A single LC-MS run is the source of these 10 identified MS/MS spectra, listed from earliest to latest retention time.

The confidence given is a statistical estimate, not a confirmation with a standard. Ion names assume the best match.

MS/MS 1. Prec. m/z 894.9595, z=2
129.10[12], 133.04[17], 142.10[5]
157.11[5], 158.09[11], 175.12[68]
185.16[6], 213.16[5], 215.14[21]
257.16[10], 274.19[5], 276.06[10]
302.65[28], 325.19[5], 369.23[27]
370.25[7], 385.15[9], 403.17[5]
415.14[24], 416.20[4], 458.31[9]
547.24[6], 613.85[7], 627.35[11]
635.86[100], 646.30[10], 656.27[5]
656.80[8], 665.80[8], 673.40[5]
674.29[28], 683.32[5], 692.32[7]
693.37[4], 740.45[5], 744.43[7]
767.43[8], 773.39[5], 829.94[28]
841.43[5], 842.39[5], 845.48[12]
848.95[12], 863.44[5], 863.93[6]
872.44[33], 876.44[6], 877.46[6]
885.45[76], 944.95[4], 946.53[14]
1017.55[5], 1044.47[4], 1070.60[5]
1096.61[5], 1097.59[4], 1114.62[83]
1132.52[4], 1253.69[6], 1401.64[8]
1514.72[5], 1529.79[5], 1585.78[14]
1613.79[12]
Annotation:
| m/z | ion |
|---|---|
| 175.12 | y1 +R |
| 274.19 | y2 +V |
| 458.31 | y4 +AL |
| 673.40 | y6 +NT |
| 744.43 | y7 +A |
| 845.48 | y8 +T |
| 946.53 | y9 +T |
| 1114.62 | y11 +PA |
| 635.86 | y12^2+ +R |
| 773.39 | y14^2+ +C[Carbamidomethyl]D |
| 829.94 | y15^2+ +I |
| 403.17 | b3 +EIC[Carbamidomethyl] |
| 674.29 | b5 +DR |
| 842.39 | b7 +PA |
| 1044.47 | b9 +TT |
| 665.80 | b12^2+ +ANT |
| 1401.64 | b13 +A |
| 1514.72 | b14 +L |
| 1613.79 | b15 +V |
| 157.11 | y1-H2O |
| 158.09 | y1-NH3 |
| 257.16 | y2-NH3 |
| 370.25 | y3-NH3 |
| 1096.61 | y11-H2O |
| 1097.59 | y11-NH3 |
| 1253.69 | y12-NH3 |
| 627.35 | y12-NH3^2+ |
| 385.15 | b3-H2O |
| 656.80 | b12-H2O^2+ |
| 692.32 | b13-H2O^2+ |
| 215.14 | a2 |
| 646.30 | a5 |
| 885.45 | p-H2O^2+ |
| 185.16 | internal LV-CO |
| 213.16 | internal LV |
| 276.06 | internal C[Carbamidomethyl]D |
| 133.04 | imm C(cam) |
ID: EIC[Carbamidomethyl]DRPATTANTALVR isolated at M+1
Assignment confidence: 0.99
Mods: carbamidomethylation on C3
Explained intensity: 72%
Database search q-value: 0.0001

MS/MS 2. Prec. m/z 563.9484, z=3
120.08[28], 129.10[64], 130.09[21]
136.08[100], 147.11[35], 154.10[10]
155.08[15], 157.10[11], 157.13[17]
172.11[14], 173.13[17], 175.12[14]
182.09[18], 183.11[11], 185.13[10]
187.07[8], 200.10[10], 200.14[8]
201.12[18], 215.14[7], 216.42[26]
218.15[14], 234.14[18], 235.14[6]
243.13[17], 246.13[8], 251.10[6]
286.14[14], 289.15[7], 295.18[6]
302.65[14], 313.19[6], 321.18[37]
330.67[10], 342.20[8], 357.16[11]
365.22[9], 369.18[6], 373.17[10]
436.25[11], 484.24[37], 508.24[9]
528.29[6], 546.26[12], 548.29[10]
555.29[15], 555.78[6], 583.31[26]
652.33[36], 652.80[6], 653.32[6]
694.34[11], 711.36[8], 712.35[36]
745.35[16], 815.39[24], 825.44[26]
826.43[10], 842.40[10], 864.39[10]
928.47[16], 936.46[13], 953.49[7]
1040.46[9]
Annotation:
| m/z | ion |
|---|---|
| 147.11 | y1 +K |
| 234.14 | y2 +S |
| 321.18 | y3 +S |
| 484.24 | y4 +Y |
| 583.31 | y5 +V |
| 712.35 | y6 +E |
| 825.44 | y7 +L |
| 953.49 | y8 +Q |
| 508.24 | b4 |
| 864.39 | b7 +PMQ |
| 129.10 | y1-H2O |
| 130.09 | y1-NH3 |
| 694.34 | y6-H2O |
| 936.46 | y8-NH3 |
| 342.20 | internal LEV |
| 357.16 | internal PMQ |
| 136.08 | imm Y |
ID: YKDTPMQLEVYSSK isolated at M+1
Assignment confidence: 0.99
Mods: none
Explained intensity: 45%
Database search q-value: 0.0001

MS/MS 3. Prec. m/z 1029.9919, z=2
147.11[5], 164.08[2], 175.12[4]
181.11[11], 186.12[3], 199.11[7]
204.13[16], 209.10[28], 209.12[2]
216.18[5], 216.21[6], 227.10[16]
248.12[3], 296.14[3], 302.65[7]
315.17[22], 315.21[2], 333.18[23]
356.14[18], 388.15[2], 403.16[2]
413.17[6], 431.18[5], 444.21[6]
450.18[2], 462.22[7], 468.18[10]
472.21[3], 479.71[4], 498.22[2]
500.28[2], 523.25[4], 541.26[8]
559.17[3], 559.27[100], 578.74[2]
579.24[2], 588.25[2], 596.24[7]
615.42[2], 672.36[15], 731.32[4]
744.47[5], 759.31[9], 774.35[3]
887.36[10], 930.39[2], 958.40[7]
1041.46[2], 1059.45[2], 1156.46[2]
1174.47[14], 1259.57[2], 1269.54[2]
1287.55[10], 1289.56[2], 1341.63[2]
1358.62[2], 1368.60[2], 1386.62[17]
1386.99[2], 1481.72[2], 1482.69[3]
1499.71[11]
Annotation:
| m/z | ion |
|---|---|
| 147.11 | y1 +K |
| 204.13 | y2 +G |
| 333.18 | y3 +E |
| 462.22 | y4 +E |
| 559.27 | y5 +P |
| 672.36 | y6 +I |
| 209.10 | b2 +HA |
| 296.14 | b3 +S |
| 468.18 | b5 +GD |
| 596.24 | b6 +Q |
| 759.31 | b7 +Y |
| 887.36 | b8 +Q |
| 958.40 | b9 +A |
| 479.71 | b9^2+ |
| 1059.45 | b10 +T |
| 1174.47 | b11 +D |
| 1287.55 | b12 +L |
| 1386.62 | b13 +V |
| 1499.71 | b14 +I |
| 186.12 | y2-H2O |
| 315.17 | y3-H2O |
| 444.21 | y4-H2O |
| 541.26 | y5-H2O |
| 450.18 | b5-H2O |
| 1156.46 | b11-H2O |
| 578.74 | b11-H2O^2+ |
| 1269.54 | b12-H2O |
| 1481.72 | b14-H2O |
| 1482.69 | b14-NH3 |
| 181.11 | a2 |
| 1259.57 | a12 |
| 199.11 | internal PE-CO |
| 227.10 | internal PE |
| 356.14 | internal PEE |
| 388.15 | internal SGDQ |
| 413.17 | internal PEEG |
| 579.24 | b11-H2O^2+ iso1 |
ID: HASGDQYQATDLVIPEEGK isolated at M+1
Assignment confidence: 0.99
Mods: none
Explained intensity: 84%
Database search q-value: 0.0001

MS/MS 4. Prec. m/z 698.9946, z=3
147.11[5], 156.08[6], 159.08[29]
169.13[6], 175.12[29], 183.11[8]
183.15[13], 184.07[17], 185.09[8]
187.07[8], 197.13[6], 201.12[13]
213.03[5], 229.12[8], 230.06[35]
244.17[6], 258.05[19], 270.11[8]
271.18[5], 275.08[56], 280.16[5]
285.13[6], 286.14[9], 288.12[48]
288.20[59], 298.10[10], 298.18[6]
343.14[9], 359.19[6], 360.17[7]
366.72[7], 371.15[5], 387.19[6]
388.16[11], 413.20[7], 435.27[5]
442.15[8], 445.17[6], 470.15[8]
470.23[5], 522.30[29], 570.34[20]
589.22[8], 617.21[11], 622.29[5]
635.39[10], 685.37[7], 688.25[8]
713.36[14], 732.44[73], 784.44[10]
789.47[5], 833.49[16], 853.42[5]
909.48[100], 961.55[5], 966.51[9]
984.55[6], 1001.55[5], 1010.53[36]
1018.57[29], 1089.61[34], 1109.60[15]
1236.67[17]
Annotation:
| m/z | ion |
|---|---|
| 175.12 | y1 +R |
| 288.20 | y2 +I |
| 435.27 | y3 +F |
| 522.30 | y4 +S |
| 635.39 | y5 +I |
| 732.44 | y6 +P |
| 366.72 | y6^2+ |
| 833.49 | y7 +T |
| 961.55 | y8 +Q |
| 1018.57 | y9 +G |
| 1089.61 | y10 +A |
| 1236.67 | y11 +F |
| 853.42 | y15^2+ |
| 275.08 | b2 +C[Carbamidomethyl]N |
| 388.16 | b3 +I |
| 271.18 | y2-NH3 |
| 1001.55 | y9-NH3 |
| 258.05 | b2-NH3 |
| 360.17 | a3 |
| 183.11 | internal IS-H2O |
| 201.12 | internal IS |
| 280.16 | internal PIS-H2O |
| 285.13 | internal HF |
| 286.14 | internal IGD |
| 298.10 | internal C[Carbamidomethyl]H |
| 298.18 | internal PIS |
| 445.17 | internal C[Carbamidomethyl]HF |
| 470.15 | internal GDC[Carbamidomethyl]H |
ID: C[Carbamidomethyl]NIGDC[Carbamidomethyl]HFAGQTPISFIR isolated at M+2
Assignment confidence: 0.99
Mods: carbamidomethylation on C1 and carbamidomethylation on C6
Explained intensity: 49%
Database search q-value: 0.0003

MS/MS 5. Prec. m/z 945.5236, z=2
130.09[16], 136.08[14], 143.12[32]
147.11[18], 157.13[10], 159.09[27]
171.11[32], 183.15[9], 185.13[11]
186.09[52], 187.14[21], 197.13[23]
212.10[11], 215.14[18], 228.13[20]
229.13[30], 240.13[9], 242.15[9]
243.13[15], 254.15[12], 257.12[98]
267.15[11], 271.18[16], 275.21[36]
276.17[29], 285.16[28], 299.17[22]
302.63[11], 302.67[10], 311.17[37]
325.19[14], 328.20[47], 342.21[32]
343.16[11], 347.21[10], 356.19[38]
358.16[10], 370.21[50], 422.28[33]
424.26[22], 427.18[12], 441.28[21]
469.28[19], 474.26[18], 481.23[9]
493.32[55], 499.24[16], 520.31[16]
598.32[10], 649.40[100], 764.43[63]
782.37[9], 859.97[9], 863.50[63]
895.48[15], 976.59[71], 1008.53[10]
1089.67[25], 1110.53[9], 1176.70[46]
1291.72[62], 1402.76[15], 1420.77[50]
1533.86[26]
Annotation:
| m/z | ion |
|---|---|
| 147.11 | y1 +K |
| 275.21 | y2 +K |
| 422.28 | y3 +F |
| 493.32 | y4 +A |
| 649.40 | y6 +GV |
| 764.43 | y7 +D |
| 863.50 | y8 +V |
| 976.59 | y9 +L |
| 1089.67 | y10 +L |
| 1176.70 | y11 +S |
| 1291.72 | y12 +D |
| 1420.77 | y13 +E |
| 1533.86 | y14 +L |
| 859.97 | y17^2+ +GGA |
| 895.48 | y18^2+ +A |
| 171.11 | b2 +VA |
| 228.13 | b3 +G |
| 285.16 | b4 +G |
| 356.19 | b5 +A |
| 469.28 | b6 +L |
| 598.32 | b7 +E |
| 130.09 | y1-NH3 |
| 1402.76 | y13-H2O |
| 267.15 | b4-H2O |
| 782.37 | b9-H2O |
| 1008.53 | b11-H2O |
| 143.12 | a2 |
| 328.20 | a5 |
| 441.28 | a6 |
| 157.13 | internal AL-CO |
| 185.13 | internal AL |
| 186.09 | internal AGG |
| 215.14 | internal LE-CO |
| 242.15 | internal GAL |
| 243.13 | internal LE |
| 257.12 | internal AGGA |
| 276.17 | internal FK |
| 299.17 | internal GGAL |
| 343.16 | internal DGVA |
| 347.21 | internal AFK |
| 358.16 | internal LED |
ID: VAGGALEDSLLVDGVAFKK isolated at M+1
Assignment confidence: 0.99
Mods: none
Explained intensity: 75%
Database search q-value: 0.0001

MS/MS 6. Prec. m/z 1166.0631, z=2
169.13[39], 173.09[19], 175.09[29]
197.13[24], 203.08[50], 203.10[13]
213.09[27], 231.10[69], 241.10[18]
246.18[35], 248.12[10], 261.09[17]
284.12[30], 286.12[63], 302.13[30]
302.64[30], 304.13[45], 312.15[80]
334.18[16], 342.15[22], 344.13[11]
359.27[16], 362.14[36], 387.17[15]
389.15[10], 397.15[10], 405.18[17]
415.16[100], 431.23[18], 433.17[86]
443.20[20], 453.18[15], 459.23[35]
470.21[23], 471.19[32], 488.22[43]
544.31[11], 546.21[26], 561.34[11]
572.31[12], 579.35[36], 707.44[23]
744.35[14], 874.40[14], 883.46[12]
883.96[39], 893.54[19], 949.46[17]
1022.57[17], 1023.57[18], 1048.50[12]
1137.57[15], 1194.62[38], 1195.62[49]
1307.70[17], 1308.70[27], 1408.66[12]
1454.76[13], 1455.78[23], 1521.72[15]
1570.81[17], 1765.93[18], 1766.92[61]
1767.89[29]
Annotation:
| m/z | ion |
|---|---|
| 246.18 | y2 +VK |
| 359.27 | y3 +I |
| 579.35 | y5 +GY |
| 707.44 | y6 +K |
| 1022.57 | y8 +EW |
| 1194.62 | y10 +GD |
| 1307.70 | y11 +L |
| 1454.76 | y12 +F |
| 1765.93 | y15 +PVD |
| 883.46 | y15^2+ |
| 203.08 | b2 +MA |
| 304.13 | b3 +T |
| 433.17 | b4 +E |
| 286.12 | b3-H2O |
| 415.16 | b4-H2O |
| 546.21 | b5-H2O |
| 175.09 | a2 |
| 405.18 | a4 |
| 284.12 | internal ATE-H2O |
| 302.13 | internal ATE |
| 312.15 | internal PVD |
| 334.18 | internal GYI |
| 344.13 | internal TEM-H2O |
| 362.14 | internal TEM |
| 443.20 | internal MPVD |
| 459.23 | internal PVDF |
| 572.31 | internal PVDFL |
| 883.96 | y15^2+ iso1 |
| 1023.57 | y8 iso1 |
| 1195.62 | y10 iso1 |
| 1308.70 | y11 iso1 |
| 1455.78 | y12 iso1 |
| 1766.92 | y15 iso1 |
ID: MATEMPVDFLGDEWKGYIVK isolated at M+2
Assignment confidence: 0.90
Mods: none
Explained intensity: 64%
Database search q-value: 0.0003

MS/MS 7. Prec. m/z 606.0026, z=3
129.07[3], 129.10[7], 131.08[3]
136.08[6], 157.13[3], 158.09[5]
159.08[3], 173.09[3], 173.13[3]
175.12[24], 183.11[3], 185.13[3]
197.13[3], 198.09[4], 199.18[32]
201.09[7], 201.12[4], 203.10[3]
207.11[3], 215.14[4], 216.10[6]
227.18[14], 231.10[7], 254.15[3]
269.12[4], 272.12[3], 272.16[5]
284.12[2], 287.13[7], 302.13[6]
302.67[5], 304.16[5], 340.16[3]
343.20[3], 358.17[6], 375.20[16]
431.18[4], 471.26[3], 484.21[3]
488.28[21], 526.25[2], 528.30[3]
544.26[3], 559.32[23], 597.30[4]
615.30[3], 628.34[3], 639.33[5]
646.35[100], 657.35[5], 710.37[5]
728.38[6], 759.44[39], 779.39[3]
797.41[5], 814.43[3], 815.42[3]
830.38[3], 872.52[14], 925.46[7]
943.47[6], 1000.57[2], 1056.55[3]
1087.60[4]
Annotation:
| m/z | ion |
|---|---|
| 175.12 | y1 +R |
| 304.16 | y2 +E |
| 375.20 | y3 +A |
| 488.28 | y4 +I |
| 559.32 | y5 +A |
| 646.35 | y6 +S |
| 759.44 | y7 +I |
| 872.52 | y8 +L |
| 227.18 | b2 +LL |
| 528.30 | b5 +TEA |
| 657.35 | b6 +E |
| 728.38 | b7 +A |
| 815.42 | b8 +S |
| 943.47 | b9 +Q |
| 1056.55 | b10 +L |
| 158.09 | y1-NH3 |
| 287.13 | y2-NH3 |
| 358.17 | y3-NH3 |
| 471.26 | y4-NH3 |
| 628.34 | y6-H2O |
| 639.33 | b6-H2O |
| 710.37 | b7-H2O |
| 797.41 | b8-H2O |
| 925.46 | b9-H2O |
| 199.18 | a2 |
| 131.08 | internal AS-CO |
| 157.13 | internal AI-CO |
| 159.08 | internal AS |
| 173.09 | internal EA-CO |
| 173.13 | internal IS-CO |
| 183.11 | internal IS-H2O |
| 185.13 | internal AI |
| 197.13 | internal LT-H2O |
| 198.09 | internal SQ-H2O |
| 201.09 | internal EA |
| 201.12 | internal IS |
| 203.10 | internal TE-CO |
| 215.14 | internal LT |
| 216.10 | internal SQ |
| 231.10 | internal TE |
| 254.15 | internal ISA-H2O |
| 272.12 | internal AEA |
| 272.16 | internal ISA |
| 284.12 | internal TEA-H2O |
| 302.13 | internal TEA |
| 343.20 | internal SAIA |
| 431.18 | internal TEAE |
ID: LLTEAEASQLISAIAER isolated at M+1
Assignment confidence: 0.99
Mods: none
Explained intensity: 88%
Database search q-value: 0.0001

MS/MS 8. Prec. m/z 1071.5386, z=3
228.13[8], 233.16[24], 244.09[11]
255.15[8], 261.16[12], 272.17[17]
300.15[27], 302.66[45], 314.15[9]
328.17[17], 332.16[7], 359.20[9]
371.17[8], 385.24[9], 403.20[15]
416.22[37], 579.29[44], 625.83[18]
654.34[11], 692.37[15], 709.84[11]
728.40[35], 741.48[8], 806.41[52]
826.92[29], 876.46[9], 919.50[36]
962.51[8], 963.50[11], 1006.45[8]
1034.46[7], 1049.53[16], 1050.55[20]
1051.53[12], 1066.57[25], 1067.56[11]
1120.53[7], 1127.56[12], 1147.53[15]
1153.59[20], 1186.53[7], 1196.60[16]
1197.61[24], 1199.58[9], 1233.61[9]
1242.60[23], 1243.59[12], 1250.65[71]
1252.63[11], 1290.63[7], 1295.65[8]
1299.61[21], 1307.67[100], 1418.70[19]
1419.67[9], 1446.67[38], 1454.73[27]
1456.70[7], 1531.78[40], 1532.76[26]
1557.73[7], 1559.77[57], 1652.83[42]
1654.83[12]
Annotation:
| m/z | ion |
|---|---|
| 272.17 | y2 +PR |
| 359.20 | y3 +S |
| 416.22 | y4 +G |
| 579.29 | y5 +Y |
| 692.37 | y6 +L |
| 806.41 | y7 +N |
| 919.50 | y8 +I |
| 1066.57 | y9 +F |
| 1153.59 | y10 +S |
| 1250.65 | y11 +P |
| 625.83 | y11^2+ |
| 1307.67 | y12 +G |
| 654.34 | y12^2+ |
| 1454.73 | y13 +F |
| 1652.83 | y15 +PT |
| 826.92 | y15^2+ |
| 300.15 | b3 +IAD |
| 1127.56 | b11 |
| 1242.60 | b12 +D |
| 1299.61 | b13 +G |
| 1446.67 | b14 +F |
| 1559.77 | b15 +L |
| 255.15 | y2-NH3 |
| 1049.53 | y9-NH3 |
| 1233.61 | y11-NH3 |
| 1290.63 | y12-NH3 |
| 1120.53 | y21-NH3^2+ |
| 1418.70 | b27-NH3^2+ |
| 1531.78 | a15 |
| 228.13 | internal IN |
| 233.16 | internal FL-CO |
| 261.16 | internal FL |
| 314.15 | internal PSF-H2O |
| 332.16 | internal PSF |
| 385.24 | internal ISAL |
| 403.20 | internal PTFG |
ID: IADISALRDGDDGFLPTFGPSFINLYGSPR isolated at M+1
Assignment confidence: 0.99
Mods: none
Explained intensity: 71%
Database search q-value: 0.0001

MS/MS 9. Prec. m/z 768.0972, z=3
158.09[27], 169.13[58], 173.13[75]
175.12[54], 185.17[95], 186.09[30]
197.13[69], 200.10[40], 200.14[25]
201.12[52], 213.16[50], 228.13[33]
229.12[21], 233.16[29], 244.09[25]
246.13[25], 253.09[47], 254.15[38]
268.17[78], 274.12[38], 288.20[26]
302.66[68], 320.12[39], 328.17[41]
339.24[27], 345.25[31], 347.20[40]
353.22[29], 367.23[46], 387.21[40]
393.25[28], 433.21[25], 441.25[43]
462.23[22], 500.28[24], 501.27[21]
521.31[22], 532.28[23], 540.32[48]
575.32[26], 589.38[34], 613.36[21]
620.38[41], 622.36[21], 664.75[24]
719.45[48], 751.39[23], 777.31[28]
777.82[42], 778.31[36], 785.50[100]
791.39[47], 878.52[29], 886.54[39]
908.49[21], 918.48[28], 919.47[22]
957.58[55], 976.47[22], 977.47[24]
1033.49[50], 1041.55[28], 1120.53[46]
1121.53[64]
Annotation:
| m/z | ion |
|---|---|
| 345.25 | y3 +VVK |
| 173.13 | y3^2+ |
| 589.38 | y5 +MI |
| 785.50 | y7 +PV |
| 393.25 | y7^2+ |
| 886.54 | y8 +T |
| 957.58 | y9 +A |
| 213.16 | b2 +VL |
| 532.28 | b5 +DGF |
| 918.48 | b8 +LC[Carbamidomethyl]L |
| 185.17 | a2 |
| 320.12 | internal DGF |
| 328.17 | internal PVM |
| 387.21 | internal LC[Carbamidomethyl]L |
| 433.21 | internal LDGF |
| 441.25 | internal PVMI |
| 540.32 | internal PVMIV |
ID: VLDGFLC[Carbamidomethyl]LLNAQATPVMIVVK isolated at M+1
Assignment confidence: 0.90
Mods: carbamidomethylation on C7
Explained intensity: 32%
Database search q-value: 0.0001

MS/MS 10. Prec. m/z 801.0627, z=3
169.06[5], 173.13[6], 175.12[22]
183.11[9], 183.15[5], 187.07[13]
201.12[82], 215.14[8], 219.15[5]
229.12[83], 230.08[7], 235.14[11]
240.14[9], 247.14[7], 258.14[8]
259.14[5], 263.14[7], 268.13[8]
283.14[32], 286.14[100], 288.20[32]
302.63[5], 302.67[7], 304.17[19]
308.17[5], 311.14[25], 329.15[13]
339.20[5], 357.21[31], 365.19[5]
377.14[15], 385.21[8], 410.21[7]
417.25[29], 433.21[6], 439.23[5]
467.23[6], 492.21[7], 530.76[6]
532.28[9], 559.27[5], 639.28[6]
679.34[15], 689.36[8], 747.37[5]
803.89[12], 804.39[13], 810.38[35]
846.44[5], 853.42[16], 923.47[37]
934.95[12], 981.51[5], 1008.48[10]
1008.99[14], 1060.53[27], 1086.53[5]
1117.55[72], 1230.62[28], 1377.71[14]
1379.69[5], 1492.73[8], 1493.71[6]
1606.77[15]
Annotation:
| m/z | ion |
|---|---|
| 175.12 | y1 +R |
| 288.20 | y2 +L |
| 417.25 | y3 +E |
| 679.34 | y5 +FD |
| 810.38 | y6 +M |
| 923.47 | y7 +L |
| 1060.53 | y8 +H |
| 530.76 | y8^2+ |
| 1117.55 | y9 +G |
| 559.27 | y9^2+ |
| 1230.62 | y10 +L |
| 1377.71 | y11 +F |
| 689.36 | y11^2+ |
| 1492.73 | y12 +D |
| 1606.77 | y13 +N |
| 803.89 | y13^2+ |
| 853.42 | y14^2+ +V |
| 1008.48 | y16^2+ +FY |
| 1086.53 | y18^2+ +GV |
| 229.12 | b2 +VE |
| 286.14 | b3 +G |
| 385.21 | b4 +V |
| 532.28 | b5 +F |
| 934.95 | b16^2+ |
| 268.13 | b3-H2O |
| 201.12 | a2 |
| 258.14 | a3 |
| 357.21 | a4 |
| 169.06 | internal EG-H2O |
| 187.07 | internal EG |
| 219.15 | internal VF-CO |
| 230.08 | internal ND |
| 235.14 | internal YV-CO |
| 247.14 | internal VF |
| 263.14 | internal YV |
| 283.14 | internal FY-CO |
| 304.17 | internal GVF |
| 308.17 | internal LGH |
| 311.14 | internal FY |
| 329.15 | internal VND |
| 377.14 | internal NDF |
| 410.21 | internal VFY |
| 433.21 | internal EGVF |
| 467.23 | internal GVFY |
| 492.21 | internal YVND |
| 804.39 | y13^2+ iso1 |
| 1008.99 | y16^2+ iso1 |
ID: VEGVFYVNDFLGHLMFDELR isolated at M+1
Assignment confidence: 0.99
Mods: none
Explained intensity: 90%
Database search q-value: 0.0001

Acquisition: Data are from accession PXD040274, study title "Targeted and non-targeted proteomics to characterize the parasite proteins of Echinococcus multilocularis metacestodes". The biological material was derived from Echinococcus multilocularis. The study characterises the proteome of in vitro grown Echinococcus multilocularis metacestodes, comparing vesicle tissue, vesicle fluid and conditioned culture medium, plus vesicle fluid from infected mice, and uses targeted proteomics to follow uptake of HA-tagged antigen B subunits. The digesting enzyme was trypsin. Peptides were fragmented with HCD.